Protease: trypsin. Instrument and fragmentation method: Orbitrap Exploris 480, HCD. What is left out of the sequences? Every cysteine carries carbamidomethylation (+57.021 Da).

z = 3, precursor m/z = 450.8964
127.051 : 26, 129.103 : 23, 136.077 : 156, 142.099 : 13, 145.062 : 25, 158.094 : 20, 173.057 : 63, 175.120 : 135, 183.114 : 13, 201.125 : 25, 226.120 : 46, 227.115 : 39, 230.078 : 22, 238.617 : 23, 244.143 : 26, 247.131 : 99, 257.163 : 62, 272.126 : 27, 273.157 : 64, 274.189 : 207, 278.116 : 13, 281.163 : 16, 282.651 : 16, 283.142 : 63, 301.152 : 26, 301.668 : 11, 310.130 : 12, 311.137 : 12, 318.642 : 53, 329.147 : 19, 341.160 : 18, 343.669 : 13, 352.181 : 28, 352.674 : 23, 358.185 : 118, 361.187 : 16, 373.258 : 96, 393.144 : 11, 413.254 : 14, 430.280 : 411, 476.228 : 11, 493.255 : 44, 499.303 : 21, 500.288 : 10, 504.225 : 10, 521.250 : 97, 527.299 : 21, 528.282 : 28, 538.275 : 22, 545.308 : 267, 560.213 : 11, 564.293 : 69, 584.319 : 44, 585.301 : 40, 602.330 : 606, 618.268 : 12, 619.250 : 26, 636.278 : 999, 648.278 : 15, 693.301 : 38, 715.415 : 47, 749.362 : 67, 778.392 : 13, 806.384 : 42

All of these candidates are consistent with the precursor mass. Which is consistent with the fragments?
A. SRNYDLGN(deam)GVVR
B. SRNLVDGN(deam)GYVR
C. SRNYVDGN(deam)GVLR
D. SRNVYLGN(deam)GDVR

Choose A, SRNYDLGN(deam)GVVR. How many b and y ions match? 16 for A, 4 for B, 4 for C and 4 for D.

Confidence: secure
Labelled peaks:
  136.077 imm(Y)
  145.062 int(GN(deam)-CO)
  158.094 y1-NH3
  173.057 int(GN(deam))
  175.120 y1
  227.115 b2-NH3
  230.078 int(GN(deam)G)
  244.143 b2
  257.163 y2-NH3
  272.126 int(N(deam)GV)
  273.157 y5++
  274.189 y2
  278.116 int(NY)
  301.668 y6++
  310.130 b5-NH3++
  318.642 b5++
  329.147 int(GN(deam)GV)
  341.160 b3-NH3
  358.185 b3
  373.258 y3
  393.144 int(NYD)
  413.254 y4-NH3
  430.280 y4
  493.255 a4
  504.225 b4-NH3
  521.250 b4
  528.282 y5-NH3
  545.308 y5
  585.301 y6-NH3
  602.330 y6
  618.268 b5-H2O
  619.250 b5-NH3
  636.278 b5
  715.415 y7
  749.362 b6
  778.392 a7
  806.384 b7